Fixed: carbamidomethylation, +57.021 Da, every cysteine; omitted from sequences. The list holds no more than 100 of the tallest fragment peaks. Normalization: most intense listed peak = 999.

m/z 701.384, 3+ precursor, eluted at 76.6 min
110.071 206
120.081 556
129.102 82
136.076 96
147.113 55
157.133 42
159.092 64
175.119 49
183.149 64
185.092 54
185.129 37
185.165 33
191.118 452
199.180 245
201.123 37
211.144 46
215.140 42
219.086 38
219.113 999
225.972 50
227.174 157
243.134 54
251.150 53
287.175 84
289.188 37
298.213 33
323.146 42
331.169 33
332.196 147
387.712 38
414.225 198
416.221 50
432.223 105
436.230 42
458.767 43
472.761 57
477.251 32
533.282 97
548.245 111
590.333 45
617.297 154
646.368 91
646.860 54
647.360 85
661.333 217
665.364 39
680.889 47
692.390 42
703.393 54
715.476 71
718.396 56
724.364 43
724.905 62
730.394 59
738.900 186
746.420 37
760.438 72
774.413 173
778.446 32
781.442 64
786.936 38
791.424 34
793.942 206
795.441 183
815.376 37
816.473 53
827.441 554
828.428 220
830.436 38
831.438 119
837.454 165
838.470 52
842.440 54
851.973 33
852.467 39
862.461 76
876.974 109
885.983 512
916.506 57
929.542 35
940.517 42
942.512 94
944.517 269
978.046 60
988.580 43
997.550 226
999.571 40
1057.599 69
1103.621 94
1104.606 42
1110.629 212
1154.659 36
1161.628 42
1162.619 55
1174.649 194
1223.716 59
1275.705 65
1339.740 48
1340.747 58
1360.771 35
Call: FALPSPEHILGLPIGQHIY
Chance of being right: 99%
Alternatives: none in contention
Formula: C101H152N24O25
Monoisotopic mass: 2101.1360 Da
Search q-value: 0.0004
Measured neutral mass: 2101.130 Da
Termini: one end was not made by the enzyme
What each peak is: y_3 (432.22); y_5 (617.30); y_6 (730.39); y_7 (827.44); y_7^2 (414.23); y_8 (940.52); y_9 (997.55); y_10 (1110.63); y_11 (1223.72); y_12 (1360.77); y_12^2 (680.89); y_14^2 (793.94); y_15^2 (837.45); y_16^2 (885.98); y_17^2 (942.51); y_18^2 (978.05); b_2 (219.11); b_3 (332.20); b_11 (1162.62); b_12 (1275.71); y_16-H2O^2 (876.97); b_7-H2O (724.36); a_2 (191.12); int. AL-CO (157.13); int. LP-CO (183.15); int. PS (185.09); int. AL (185.13); int. IL-CO (199.18); int. LP (211.14); int. IL (227.17); int. HI (251.15); int. GQH (323.15); int. IGQH (436.23); int. PIGQH (533.28); int. PSPEH (548.25); int. PEHIL (590.33); int. PIGQHI (646.37); int. PSPEHI (661.33); Imm-H (110.07); Imm-F (120.08); Imm-Y (136.08)

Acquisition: Source organism: Scophthalmus maximus. Conditions of this sample: material: liver lipid droplets; time: 48 hours post-injection; treatment: PBS injection (control). The proteins underwent trypsin digestion. Acquisition: HCD on Q Exactive HF.